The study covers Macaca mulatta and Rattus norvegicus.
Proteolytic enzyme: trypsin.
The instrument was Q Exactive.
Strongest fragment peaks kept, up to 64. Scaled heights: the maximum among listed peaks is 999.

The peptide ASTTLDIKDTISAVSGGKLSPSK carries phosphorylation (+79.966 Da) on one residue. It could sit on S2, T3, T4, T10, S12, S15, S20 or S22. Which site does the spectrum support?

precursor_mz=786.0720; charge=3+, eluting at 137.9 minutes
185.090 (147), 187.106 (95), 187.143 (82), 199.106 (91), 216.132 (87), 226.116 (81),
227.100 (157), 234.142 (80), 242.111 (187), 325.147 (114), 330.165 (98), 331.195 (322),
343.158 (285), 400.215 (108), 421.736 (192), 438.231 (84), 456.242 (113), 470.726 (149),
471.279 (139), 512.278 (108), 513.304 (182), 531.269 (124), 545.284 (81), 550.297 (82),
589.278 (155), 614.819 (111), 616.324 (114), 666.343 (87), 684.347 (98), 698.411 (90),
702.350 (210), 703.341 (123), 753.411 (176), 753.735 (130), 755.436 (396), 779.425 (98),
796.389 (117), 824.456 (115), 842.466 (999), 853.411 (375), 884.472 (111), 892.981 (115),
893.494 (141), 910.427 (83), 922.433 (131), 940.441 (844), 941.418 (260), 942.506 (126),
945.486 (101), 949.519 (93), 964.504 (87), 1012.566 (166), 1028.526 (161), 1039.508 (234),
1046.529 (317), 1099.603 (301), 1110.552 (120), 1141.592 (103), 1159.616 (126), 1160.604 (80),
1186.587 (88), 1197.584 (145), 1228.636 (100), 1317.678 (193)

Modification at S20 explains y2 at 234.142 and y3 at 331.195; modification at S22 does not. ion(s): y7 at 796.389 and y8 at 853.411 | fits: S20 | does not fit: S15. A fit to y8 at 853.411, y9 at 940.441 and y10 at 1039.508 is obtained with S20 and not with S12. The answer is S20, corresponding to ASTTLDIKDTISAVSGGKLS(ph)PSK.

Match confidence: very strong, 99%
Assignments:
185.090: PS internal
187.106: VS internal
216.132: y2-H2O
234.142: y2
242.111: b3-H2O
330.165: TLD internal
331.195: y3
343.158: b4-H2O
400.215: y4-H3PO4
421.736: y9-H3PO4++
456.242: b5-H2O
470.726: y9++
513.304: y5-H3PO4
589.278: b6
614.819: b12-H2O++
684.347: b7-H2O
698.411: y7-H3PO4
753.411: precursor-H3PO4+++
755.436: y8-H3PO4
796.389: y7
842.466: y9-H3PO4
853.411: y8
892.981: y18-H3PO4++
922.433: y9-H2O
940.441: y9
945.486: b9
949.519: y19-H3PO4++
964.504: b20-H3PO4++
1012.566: y11-H3PO4
1028.526: b10-H2O
1039.508: y10
1046.529: b10
1099.603: y12-H3PO4
1110.552: y11
1141.592: b11-H2O
1159.616: b11
1197.584: y12
1228.636: b12-H2O
1317.678: b13